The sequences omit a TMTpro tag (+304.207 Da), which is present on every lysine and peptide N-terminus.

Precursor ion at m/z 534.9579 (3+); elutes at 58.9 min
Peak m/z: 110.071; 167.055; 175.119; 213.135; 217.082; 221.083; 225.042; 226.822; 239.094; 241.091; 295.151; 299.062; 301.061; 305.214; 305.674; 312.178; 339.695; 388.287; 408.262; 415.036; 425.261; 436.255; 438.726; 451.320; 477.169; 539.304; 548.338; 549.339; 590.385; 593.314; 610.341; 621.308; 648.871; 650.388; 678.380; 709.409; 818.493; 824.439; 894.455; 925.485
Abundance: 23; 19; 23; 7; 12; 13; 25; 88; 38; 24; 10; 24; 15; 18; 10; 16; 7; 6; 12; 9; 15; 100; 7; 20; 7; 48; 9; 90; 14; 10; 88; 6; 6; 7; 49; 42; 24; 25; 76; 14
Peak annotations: y1 175.119, y2 312.178, y3 425.261, y3++ 213.135, y4 539.304, y5 610.341, y5++ 305.674, y6 709.409, y7 824.439, y8 925.485, b1 436.255, b2 549.339, b3 678.380, b5 894.455, y2-NH3 295.151, y5-NH3 593.314, a1 408.262, a3 650.388, internal TD 217.082, H immonium 110.071, cleaved tag 305.214
Sequences that fit: {"MLETDVANLHR": "very high, 99%"}
Molecular formula: C62[13C]7H116N18[15N]2O21S
Monoisotopic mass: 1601.8520 Da
Matched intensity: 66%
Observed mass: 1601.852 Da

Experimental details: Enzymatic digestion was performed using trypsin. Data were collected on Orbitrap Fusion Lumos.